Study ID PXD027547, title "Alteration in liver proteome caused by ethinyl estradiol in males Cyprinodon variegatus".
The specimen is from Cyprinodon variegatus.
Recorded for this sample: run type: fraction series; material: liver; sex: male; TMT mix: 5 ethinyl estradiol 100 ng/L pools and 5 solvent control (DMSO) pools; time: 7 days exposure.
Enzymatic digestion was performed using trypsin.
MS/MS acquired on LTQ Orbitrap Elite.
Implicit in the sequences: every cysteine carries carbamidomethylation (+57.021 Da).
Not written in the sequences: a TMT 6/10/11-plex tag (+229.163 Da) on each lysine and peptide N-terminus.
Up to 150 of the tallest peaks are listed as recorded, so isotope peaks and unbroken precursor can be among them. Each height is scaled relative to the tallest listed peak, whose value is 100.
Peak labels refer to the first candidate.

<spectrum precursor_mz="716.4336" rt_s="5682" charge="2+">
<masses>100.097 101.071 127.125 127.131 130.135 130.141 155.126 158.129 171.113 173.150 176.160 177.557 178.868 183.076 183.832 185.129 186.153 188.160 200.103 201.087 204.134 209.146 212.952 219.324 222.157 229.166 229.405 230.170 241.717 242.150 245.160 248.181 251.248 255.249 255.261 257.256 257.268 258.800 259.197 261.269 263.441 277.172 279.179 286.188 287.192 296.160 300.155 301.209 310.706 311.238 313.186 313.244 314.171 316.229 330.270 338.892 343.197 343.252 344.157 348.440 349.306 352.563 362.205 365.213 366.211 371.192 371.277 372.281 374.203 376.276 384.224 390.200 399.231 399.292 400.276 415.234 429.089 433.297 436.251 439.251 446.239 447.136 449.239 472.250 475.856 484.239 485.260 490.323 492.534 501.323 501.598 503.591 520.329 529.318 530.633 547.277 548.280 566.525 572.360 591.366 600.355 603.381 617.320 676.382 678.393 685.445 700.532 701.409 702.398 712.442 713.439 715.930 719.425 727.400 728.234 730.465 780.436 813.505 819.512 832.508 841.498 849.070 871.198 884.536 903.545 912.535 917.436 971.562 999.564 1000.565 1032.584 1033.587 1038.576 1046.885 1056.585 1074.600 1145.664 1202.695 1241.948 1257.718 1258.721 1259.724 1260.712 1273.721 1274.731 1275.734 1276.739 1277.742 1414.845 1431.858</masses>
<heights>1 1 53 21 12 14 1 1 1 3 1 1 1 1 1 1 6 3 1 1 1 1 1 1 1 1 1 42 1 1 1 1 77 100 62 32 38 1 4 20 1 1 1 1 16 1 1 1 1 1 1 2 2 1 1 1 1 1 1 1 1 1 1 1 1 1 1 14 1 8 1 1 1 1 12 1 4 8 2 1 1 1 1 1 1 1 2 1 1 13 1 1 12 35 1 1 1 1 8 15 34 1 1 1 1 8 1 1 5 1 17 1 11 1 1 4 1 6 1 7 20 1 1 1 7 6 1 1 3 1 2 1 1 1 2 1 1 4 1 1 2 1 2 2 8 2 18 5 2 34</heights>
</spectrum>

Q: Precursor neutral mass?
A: Result 1430.853 Da; calc: (m/z − 1.00728) × 2.

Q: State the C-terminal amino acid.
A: That is lysine (K).

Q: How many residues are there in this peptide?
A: Peptide length = 10 residues.

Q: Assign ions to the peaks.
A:
ion	m/z
y1	376.276
y2	433.297
y3	520.329
y4	591.366
y5	719.425
y6	832.508
y7	903.545
y8	1032.584
y9	1145.664
b1	287.192
b2	400.276
b3	529.318
b4	600.355
b5	713.439
b6	841.498
b7	912.535
b8	999.564
b9	1056.585
y5-H2O	701.409
y5-NH3	702.398
b9-H2O	1038.576
a1	259.197
a2	372.281
a3	501.323
a4	572.360
a5	685.445
a6	813.505
a7	884.536
parent	1431.858
LEA-H2O internal	296.160
ALQ internal	313.186
LEA internal	314.171
QASG internal	344.157
ALQA internal	384.224
imm. Q	101.071
cleaved tag	230.170
reporter ion	127.125
reporter ion	127.131
reporter ion	130.135
reporter ion	130.141
b8 13C	1000.565
y8 13C	1033.587

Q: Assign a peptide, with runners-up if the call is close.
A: GLEALQASGK (prob. 0.99)

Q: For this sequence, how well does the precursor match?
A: Calculated m/z 716.4322 implies an error of +1.9 ppm.

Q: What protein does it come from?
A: alcohol dehydrogenase (NADP(+)) (A0A3Q2DG47), residues 150 to 159; it is shared, with other genes numbering 1.

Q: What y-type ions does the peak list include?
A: y1, y2, y3, y4, y5, y6, y7, y8 and y9.

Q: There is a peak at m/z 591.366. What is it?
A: m/z 591.366 is labelled y4, which refers to the last 4 residues (ASGK), charge 1+.